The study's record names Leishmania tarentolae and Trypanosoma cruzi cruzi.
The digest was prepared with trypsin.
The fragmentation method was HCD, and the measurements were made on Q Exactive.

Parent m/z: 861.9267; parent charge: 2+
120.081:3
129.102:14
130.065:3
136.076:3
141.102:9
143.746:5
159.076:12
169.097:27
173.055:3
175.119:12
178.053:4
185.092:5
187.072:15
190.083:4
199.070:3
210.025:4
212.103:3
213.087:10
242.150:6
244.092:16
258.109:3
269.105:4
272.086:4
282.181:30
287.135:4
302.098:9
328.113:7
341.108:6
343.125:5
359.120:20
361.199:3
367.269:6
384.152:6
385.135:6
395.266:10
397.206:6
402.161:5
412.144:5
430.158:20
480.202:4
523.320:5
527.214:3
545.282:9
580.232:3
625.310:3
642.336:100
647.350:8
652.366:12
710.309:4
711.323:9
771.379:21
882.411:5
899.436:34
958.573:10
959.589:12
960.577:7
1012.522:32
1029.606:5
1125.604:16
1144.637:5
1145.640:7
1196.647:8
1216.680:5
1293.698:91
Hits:
1) DADGAPALLQEPPSWR	0.99
Chemical formula: C76H115N21O25
Calculated monoisotopic mass: 1721.8373 Da
Precursor error: +0.9 ppm
Share of listed intensity explained: 77%
Bond coverage: 13 of 15
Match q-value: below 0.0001
Source protein: Uncharacterized protein (LtaPh_1612200, A0A640KCQ4)
Species: Leishmania tarentolae
Neutral mass: 1721.839 Da
Marked peaks:
int(AP-28): 141.102
a2: 159.076
int(AP): 169.097
int(DG): 173.055
y1: 175.119
int(PS): 185.092
b2: 187.072
int(LQ): 242.150
int(ADG): 244.092
int(QE): 258.109
int(PAL): 282.181
b3: 302.098
b4-18: 341.108
b4: 359.120
y2: 361.199
int(PALL): 395.266
a5: 402.161
b5-18: 412.144
b5: 430.158
int(PALLQ): 523.320
b6: 527.214
y4: 545.282
b7-18: 580.232
y5-17: 625.310
y5: 642.336
y11^2: 647.350
int(PALLQE): 652.366
y6: 771.379
y7-17: 882.411
y7: 899.436
y8: 1012.522
y9: 1125.604
y10: 1196.647
y11: 1293.698